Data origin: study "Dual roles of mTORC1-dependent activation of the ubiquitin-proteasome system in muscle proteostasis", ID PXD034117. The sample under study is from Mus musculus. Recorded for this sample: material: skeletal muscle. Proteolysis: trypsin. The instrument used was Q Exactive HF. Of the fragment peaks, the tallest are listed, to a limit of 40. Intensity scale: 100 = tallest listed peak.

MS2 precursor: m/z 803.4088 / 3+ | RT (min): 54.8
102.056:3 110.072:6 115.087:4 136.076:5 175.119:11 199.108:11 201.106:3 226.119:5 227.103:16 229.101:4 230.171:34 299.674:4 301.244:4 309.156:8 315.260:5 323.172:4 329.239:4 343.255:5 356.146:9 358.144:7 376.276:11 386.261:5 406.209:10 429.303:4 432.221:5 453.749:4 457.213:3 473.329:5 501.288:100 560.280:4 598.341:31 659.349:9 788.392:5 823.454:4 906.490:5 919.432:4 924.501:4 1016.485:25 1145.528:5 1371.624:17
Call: (+229.16)-VGDPPQTLPEEPMEVQGAER (near certain)
Modified residues: a TMT 6/10/11-plex tag on the N-terminus
Calculated mass: 2407.1892 Da
Share of listed intensity explained: 83%
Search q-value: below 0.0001
From protein: Large proline-rich protein BAG6 (Bag6, Q9Z1R2)
Taxon: Mus musculus
Neutral mass: 2407.205 Da
Fragment annotation:
102.056 3 Imm-E
110.072 6 ?
115.087 4 ?
136.076 5 ?
175.119 11 y1
199.108 11 int(PE-28)
201.106 3 int(PM-28)
226.119 5 int(PQ)
227.103 16 int(PE)
229.101 4 int(PM)
230.171 34 cleaved tag
299.674 4 ?
301.244 4 a1
309.156 8 ?
315.260 5 ?
323.172 4 int(PPQ)
329.239 4 b1
343.255 5 ?
356.146 9 int(PEE)
358.144 7 int(EPM)
376.276 11 ?
386.261 5 b2
406.209 10 ?
429.303 4 ?
432.221 5 y4
453.749 4 ?
457.213 3 int(PMEV)
473.329 5 ?
501.288 100 b3
560.280 4 y5
598.341 31 b4
659.349 9 y6
788.392 5 y7
823.454 4 b6
906.490 5 b7-18
919.432 4 y8
924.501 4 b7
1016.485 25 y9
1145.528 5 y10
1371.624 17 y12